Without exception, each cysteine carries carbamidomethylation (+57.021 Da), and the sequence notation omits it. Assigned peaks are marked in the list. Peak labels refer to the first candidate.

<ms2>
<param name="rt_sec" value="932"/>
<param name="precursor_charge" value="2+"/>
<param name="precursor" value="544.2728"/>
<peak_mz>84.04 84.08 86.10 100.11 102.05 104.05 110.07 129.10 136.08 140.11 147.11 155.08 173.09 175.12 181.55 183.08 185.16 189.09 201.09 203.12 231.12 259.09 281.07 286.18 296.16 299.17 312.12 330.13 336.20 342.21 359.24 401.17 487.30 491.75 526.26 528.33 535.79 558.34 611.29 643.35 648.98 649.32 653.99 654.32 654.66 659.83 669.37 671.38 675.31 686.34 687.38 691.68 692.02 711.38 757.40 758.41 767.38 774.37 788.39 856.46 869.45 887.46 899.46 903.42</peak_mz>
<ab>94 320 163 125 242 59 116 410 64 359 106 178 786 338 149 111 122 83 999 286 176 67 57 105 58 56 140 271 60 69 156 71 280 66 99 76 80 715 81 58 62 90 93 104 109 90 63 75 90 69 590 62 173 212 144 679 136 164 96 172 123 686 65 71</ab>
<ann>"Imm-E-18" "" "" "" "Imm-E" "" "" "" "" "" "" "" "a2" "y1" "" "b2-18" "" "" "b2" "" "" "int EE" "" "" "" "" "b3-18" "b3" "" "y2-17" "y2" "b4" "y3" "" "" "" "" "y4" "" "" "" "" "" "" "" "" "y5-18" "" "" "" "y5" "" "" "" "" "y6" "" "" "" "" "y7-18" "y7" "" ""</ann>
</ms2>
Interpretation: AEEAEAQK[Propionyl]R - probable, 90%
Mass error: +0.5 ppm | Share of listed intensity explained: 54% | Bonds covered: 7 of 8 | Species: Homo sapiens | Measured neutral mass: 1086.531 Da | Order not shown by the fragments: A1-E2

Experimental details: Organisms in this study: Escherichia coli and Homo sapiens. Digestion of the proteins employed trypsin. The measurements used Orbitrap Eclipse as the mass spectrometer and HCD for fragmentation.